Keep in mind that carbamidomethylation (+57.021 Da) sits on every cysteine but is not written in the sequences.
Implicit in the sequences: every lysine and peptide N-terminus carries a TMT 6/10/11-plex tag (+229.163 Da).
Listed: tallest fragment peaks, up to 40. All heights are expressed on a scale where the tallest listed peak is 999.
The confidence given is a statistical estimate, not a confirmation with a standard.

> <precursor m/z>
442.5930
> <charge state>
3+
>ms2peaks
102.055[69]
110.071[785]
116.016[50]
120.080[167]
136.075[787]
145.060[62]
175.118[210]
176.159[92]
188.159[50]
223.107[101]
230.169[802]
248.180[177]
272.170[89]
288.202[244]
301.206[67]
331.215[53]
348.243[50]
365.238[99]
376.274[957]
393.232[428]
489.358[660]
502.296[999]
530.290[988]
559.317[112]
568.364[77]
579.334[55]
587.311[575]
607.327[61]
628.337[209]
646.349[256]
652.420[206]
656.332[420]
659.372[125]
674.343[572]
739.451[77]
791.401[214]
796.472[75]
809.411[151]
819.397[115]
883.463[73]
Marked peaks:
- y1 +K, 376.274
- y2 +L, 489.358
- y3 +Y, 652.420
- y4 +S, 739.451
- y5 +G, 796.472
- b1 +Y, 393.232
- b2 +H, 530.290
- b3 +G, 587.311
- b4 +S, 674.343
- b4-H2O, 656.332
- b5-H2O, 819.397
- a1, 365.238
- a2, 502.296
- a3, 559.317
- a4, 646.349
- int. GS, 145.060
- imm(H), 110.071
- imm(Y), 136.075
- cleaved tag, 230.169
Peptide call: YHGSYLK, near certain, 99%
Chemical formula: C57[13C]8H98N12[15N]2O15
Calculated mass: 1324.7545 Da
Intensity explained: 79%
Backbone bonds with an ion: 6 of 6
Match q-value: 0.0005
Source protein: non-specific serine/threonine protein kinase (NEMVEDRAFT_v1g135318, A7SWI4)
Protein's organism: Nematostella vectensis
Neutral mass: 1324.757 Da
Residues whose order the peaks leave open: none

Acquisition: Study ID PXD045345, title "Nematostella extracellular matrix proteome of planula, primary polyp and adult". This sample is of Nematostella vectensis origin. Experimental condition: material: decellularized mesoglea (extracellular matrix). The proteins were cleaved with trypsin. Acquisition instrument: Q Exactive.